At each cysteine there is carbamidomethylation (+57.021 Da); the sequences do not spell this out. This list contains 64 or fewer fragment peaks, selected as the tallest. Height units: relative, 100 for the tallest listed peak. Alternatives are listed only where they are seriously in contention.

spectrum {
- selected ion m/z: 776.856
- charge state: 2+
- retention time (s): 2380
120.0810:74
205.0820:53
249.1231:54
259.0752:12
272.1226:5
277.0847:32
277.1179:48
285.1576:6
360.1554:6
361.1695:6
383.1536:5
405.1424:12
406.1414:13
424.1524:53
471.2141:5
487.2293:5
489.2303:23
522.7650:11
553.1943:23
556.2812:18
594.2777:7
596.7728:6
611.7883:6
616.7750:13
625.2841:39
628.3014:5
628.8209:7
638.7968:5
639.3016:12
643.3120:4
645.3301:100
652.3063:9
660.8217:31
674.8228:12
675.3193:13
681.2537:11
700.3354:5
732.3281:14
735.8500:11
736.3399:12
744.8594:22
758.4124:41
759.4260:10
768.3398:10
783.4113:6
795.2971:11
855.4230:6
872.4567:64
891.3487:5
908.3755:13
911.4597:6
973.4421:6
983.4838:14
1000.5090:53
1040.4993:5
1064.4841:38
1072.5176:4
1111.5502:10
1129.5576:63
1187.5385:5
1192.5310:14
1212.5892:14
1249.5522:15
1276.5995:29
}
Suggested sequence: FEM[Oxidation]EQNLRQGVDA, 99%
Mods: oxidation on M3 | Chemical formula: C64H101N19O24S | Calculated mass: 1551.6988 Da | Bond coverage: 11 of 12 | Protein match: Keratin, type I cytoskeletal 9 (KRT9, P35527) | Position in protein: 243-255 | Taxon: Homo sapiens | Neutral mass: 1551.697 Da | Order not shown by the fragments: F1-E2
Labelled peaks:
y2+: 205.0820
y4+: 361.1695
y5+: 489.2303
y6+: 645.3301
y7+: 758.4124
y8+: 872.4567
y9+: 1000.5090
y10+: 1129.5576
y11+: 1276.5995
y11++: 638.7968
b2+: 277.1179
b3+: 424.1524
b4+: 553.1943
b5+: 681.2537
b6+: 795.2971
b7+: 908.3755
b8+: 1064.4841
b9+: 1192.5310
b9++: 596.7728
b10+: 1249.5522
b10++: 625.2841
b11++: 674.8228
b12++: 732.3281
y5-H2O+: 471.2141
y6-NH3+: 628.3014
y8-NH3+: 855.4230
y9-NH3+: 983.4838
y10-H2O+: 1111.5502
y10-H2O++: 556.2812
y11-CH4SO+: 1212.5892
b3-CH4SO+: 360.1554
b3-H2O+: 406.1414
b7-NH3+: 891.3487
b10-NH3++: 616.7750
a2+: 249.1231
prec-CH4SO++: 744.8594
prec-NH3++: 768.3398
internal-EM[Oxidation]-H2O: 259.0752
internal-GVD: 272.1226
internal-EM[Oxidation]: 277.0847
internal-QGV: 285.1576
internal-M[Oxidation]EQ: 405.1424
imm. F: 120.0810
b11++ 13C: 675.3193

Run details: Species of origin: Homo sapiens. Sample details: extract: K-GG peptide immunoprecipitation; dose: 1 mg protein input. Fragmentation technique: HCD.